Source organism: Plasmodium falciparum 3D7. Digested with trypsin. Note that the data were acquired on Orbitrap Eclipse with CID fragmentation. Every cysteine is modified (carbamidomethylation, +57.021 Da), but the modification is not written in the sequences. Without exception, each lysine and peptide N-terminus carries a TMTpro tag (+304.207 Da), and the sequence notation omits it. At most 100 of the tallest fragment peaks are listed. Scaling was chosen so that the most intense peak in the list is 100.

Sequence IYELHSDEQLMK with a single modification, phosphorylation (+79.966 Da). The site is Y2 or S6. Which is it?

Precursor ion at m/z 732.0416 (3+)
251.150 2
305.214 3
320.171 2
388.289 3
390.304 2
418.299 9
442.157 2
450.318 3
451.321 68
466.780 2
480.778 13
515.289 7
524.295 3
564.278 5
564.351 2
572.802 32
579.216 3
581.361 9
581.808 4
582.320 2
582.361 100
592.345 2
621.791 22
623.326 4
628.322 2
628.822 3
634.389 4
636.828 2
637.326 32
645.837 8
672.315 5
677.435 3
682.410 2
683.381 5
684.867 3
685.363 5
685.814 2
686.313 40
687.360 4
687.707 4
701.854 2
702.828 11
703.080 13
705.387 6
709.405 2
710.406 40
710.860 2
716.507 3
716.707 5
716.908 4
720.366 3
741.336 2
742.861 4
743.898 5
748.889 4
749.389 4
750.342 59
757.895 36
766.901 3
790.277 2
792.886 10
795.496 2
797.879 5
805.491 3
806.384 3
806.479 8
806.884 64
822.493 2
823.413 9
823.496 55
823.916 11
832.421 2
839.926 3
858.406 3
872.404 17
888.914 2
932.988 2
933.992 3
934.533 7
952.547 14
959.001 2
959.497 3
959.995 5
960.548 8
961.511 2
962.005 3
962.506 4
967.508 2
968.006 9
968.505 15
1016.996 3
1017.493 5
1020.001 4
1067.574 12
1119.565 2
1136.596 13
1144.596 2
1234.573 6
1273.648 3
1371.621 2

ion(s): b5^2+ at 480.778, b2 at 581.361 and b3 at 710.406 | fits: S6 | does not fit: Y2. Modification site S6, peptide IYELHS[Phospho]DEQLMK.

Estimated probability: 99%
Fragment assignments: internal LH 251.150 | tag ion 305.214 | a1 390.304 | b1 418.299 | y1 451.321 | b5^2+ 480.778 | b6-H3PO4^2+ 515.289 | b6^2+ 564.278 | y2-H2O 564.351 | b7-H3PO4^2+ 572.802 | b2 581.361 | y2 582.361 | b7^2+ 621.791 | b8-H3PO4^2+ 637.326 | y3-H2O 677.435 | a3 682.410 | b8^2+ 686.313 | b3 710.406 | b9-H2O^2+ 741.336 | y9^2+ 742.861 | b9^2+ 750.342 | b10-H3PO4^2+ 757.895 | a4 795.496 | b10-H2O^2+ 797.879 | y4-H2O 805.491 | y4-NH3 806.479 | b10^2+ 806.884 | b11-H3PO4^2+ 823.413 | b4 823.496 | b11-H3PO4^2+ M+1 823.916 | y11-H3PO4^2+ 839.926 | b11^2+ 872.404 | y11^2+ 888.914 | y5-H2O 934.533 | y5 952.547 | b5 960.548 | y6 1067.574 | y7-H3PO4 1136.596 | b7-H3PO4 1144.596 | y7 1234.573 | b8-H3PO4 1273.648 | b8 1371.621